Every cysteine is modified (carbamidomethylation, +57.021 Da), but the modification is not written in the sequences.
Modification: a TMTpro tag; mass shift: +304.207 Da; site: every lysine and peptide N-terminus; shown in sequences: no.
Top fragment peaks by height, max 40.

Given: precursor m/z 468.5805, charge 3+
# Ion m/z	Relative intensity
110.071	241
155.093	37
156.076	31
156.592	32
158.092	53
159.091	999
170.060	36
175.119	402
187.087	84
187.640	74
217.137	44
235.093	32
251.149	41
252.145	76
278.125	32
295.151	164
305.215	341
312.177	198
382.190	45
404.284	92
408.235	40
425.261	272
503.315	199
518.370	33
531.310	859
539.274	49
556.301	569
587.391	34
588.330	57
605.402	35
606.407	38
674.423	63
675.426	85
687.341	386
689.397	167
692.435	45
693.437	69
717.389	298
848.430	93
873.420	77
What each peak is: 110.071 immonium H, 156.592 y2(2+), 158.092 y1-17, 159.091 immonium W, 175.119 y1, 251.149 internal IH, 295.151 y2-17, 305.215 cleaved tag, 312.177 y2, 382.190 internal MIH, 408.235 y3-17, 425.261 y3, 503.315 a2, 531.310 b2, 539.274 y4-17, 556.301 y4, 687.341 y5, 689.397 a3, 717.389 b3, 848.430 b4, 873.420 y6
What it could be:
  PEWMMIHR: very strong, 99%
Modified residues: only the fixed ones
Elemental formula: C57[13C]7H99N15[15N]2O14S2
Share of listed intensity explained: 85%
Neutral mass: 1402.720 Da
Residues the ladder does not order: P1-E2

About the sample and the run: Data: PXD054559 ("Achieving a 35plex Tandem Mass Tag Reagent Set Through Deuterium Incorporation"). The sample was prepared from Homo sapiens. Experimental condition: material: cells. enzyme=trypsin. The technique used to fragment the peptides was HCD.